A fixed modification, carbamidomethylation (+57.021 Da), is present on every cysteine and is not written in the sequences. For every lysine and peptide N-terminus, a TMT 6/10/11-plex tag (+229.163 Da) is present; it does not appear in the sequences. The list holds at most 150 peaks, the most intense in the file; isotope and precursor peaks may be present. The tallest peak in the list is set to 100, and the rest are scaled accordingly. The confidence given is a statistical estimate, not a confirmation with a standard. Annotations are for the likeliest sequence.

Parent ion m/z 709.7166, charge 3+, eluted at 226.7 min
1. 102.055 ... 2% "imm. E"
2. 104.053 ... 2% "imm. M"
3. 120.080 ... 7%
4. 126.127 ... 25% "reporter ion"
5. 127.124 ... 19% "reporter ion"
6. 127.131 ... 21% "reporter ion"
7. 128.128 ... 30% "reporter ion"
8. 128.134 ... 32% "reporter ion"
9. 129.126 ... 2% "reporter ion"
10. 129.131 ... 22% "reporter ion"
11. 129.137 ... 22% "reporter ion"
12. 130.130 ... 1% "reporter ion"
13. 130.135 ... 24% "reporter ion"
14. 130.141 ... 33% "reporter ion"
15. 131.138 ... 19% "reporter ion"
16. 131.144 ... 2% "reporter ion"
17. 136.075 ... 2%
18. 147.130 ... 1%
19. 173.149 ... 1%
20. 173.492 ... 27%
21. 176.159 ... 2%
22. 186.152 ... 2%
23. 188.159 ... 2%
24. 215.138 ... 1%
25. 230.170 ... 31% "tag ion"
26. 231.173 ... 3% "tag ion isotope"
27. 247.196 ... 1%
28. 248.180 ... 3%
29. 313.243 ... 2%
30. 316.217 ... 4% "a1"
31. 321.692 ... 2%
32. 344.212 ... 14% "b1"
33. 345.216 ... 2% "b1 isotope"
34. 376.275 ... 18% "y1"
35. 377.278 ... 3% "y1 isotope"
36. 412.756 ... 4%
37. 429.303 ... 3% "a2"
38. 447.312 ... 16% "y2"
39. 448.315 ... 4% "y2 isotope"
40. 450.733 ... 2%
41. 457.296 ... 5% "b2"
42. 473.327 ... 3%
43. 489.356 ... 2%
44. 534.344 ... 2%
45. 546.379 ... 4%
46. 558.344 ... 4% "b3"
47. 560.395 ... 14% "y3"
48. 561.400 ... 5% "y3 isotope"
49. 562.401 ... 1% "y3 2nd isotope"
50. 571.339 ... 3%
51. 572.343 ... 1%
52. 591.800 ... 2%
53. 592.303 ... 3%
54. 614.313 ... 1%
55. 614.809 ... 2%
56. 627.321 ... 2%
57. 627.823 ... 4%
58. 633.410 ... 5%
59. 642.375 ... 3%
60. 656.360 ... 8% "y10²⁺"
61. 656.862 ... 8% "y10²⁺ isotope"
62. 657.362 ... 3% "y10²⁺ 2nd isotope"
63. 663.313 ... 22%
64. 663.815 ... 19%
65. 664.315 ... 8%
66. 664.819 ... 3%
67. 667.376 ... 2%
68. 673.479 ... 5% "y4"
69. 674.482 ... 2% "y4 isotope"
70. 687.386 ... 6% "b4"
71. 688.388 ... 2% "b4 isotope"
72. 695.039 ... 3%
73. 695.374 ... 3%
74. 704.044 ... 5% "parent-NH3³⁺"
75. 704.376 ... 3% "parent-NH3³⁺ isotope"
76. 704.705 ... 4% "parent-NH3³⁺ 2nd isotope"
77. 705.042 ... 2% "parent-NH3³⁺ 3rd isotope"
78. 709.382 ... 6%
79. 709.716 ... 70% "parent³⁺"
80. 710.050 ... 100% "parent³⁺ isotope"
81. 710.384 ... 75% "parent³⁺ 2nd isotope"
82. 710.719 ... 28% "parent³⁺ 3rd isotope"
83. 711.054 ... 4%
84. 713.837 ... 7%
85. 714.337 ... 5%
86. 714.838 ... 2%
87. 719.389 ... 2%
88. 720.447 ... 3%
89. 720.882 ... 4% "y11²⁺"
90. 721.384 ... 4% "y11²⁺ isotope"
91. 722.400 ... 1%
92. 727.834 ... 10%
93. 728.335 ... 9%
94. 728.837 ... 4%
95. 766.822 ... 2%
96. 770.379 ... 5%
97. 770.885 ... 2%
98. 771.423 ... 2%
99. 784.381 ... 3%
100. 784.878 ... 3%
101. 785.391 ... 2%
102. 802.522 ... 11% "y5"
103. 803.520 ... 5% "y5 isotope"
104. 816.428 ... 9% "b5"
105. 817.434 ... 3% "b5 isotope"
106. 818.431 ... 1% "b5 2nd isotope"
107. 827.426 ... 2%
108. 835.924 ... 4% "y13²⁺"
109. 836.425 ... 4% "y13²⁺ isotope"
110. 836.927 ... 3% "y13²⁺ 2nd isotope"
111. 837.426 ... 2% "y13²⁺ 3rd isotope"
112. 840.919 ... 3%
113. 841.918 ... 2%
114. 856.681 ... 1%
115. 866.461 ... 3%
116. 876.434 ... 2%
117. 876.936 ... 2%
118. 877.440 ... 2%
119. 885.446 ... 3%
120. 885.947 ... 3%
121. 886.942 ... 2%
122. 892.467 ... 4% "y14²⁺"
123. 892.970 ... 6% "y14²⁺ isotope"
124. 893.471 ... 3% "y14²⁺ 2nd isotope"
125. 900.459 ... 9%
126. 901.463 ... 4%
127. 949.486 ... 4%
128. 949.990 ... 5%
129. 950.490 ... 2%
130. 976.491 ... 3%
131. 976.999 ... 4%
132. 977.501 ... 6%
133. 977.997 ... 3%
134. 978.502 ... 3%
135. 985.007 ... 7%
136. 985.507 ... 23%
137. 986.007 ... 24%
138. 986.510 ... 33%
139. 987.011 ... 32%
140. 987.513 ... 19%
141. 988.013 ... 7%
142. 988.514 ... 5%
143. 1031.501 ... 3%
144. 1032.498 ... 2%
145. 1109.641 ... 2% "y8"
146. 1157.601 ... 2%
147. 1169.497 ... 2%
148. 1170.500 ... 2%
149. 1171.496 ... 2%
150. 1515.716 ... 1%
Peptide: NLTEEMAGLDEIIAK + a sodium ion in place of a proton (+21.982 Da) (site open) - 0.90
Neutral mass: 2126.128 Da

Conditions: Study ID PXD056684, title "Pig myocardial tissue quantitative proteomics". The sample comes from Sus scrofa domesticus. Sample details: strain: Large White; material: myocardial tissue. The proteins underwent trypsin digestion. The fragmentation method was HCD, and the measurements were made on Orbitrap Fusion.